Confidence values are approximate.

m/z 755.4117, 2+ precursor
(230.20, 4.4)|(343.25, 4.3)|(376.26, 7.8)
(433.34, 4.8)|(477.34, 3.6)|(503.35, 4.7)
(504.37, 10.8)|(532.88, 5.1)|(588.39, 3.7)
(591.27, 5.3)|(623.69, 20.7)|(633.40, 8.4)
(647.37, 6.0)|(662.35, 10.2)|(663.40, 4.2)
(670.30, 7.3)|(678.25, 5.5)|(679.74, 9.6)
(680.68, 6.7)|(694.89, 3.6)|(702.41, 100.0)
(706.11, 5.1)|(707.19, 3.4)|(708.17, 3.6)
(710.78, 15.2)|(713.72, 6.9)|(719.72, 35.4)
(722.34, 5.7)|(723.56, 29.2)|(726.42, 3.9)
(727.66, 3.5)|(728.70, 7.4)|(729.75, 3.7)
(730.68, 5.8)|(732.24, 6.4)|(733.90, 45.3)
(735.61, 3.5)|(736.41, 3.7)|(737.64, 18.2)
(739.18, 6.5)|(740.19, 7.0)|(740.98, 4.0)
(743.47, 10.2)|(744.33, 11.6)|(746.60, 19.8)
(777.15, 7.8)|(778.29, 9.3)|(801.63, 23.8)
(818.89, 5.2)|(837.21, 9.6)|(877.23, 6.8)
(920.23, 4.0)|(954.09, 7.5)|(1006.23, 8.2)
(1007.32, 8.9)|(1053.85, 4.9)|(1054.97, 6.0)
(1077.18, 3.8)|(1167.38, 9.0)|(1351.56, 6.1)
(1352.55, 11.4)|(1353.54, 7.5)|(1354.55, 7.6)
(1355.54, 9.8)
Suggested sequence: (tmt)-LC(cam)SGMVEAGK(tmt)
Assignment confidence: good, 90%
PTMs: a TMT 6/10/11-plex tag on the N-terminus, carbamidomethylation on C2 and a TMT 6/10/11-plex tag on K10
Theoretical neutral mass: 1508.8097 Da
Explained intensity: 17%
Source protein: Arf-GAP with coiled-coil, ANK repeat and PH domain-containing protein 3 (ACAP3, Q96P50)
Observed mass: 1508.809 Da
Fragment annotation: 376.26 = y1; 433.34 = y2; 633.40 = y4; 732.24 = y5; 1007.32 = y8; 1167.38 = y9; 343.25 = b1; 503.35 = b2; 647.37 = b4; 778.29 = b5; 877.23 = b6; 1006.23 = b7; 504.37 = y3 or y8++; 746.60 = parent-H2O++

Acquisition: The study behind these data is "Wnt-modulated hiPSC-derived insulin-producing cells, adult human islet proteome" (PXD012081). Sample from Homo sapiens. Sample conditions: run type: fraction series; material: hiPSC-derived pancreatic endocrine cells and adult pancreatic islets (mixed in TMT pool); extract: basic pH reversed-phase peptide fraction. Proteolysis: trypsin. Measured on Orbitrap Fusion (CID). The fragment scans are low resolution (about ±0.5 m/z).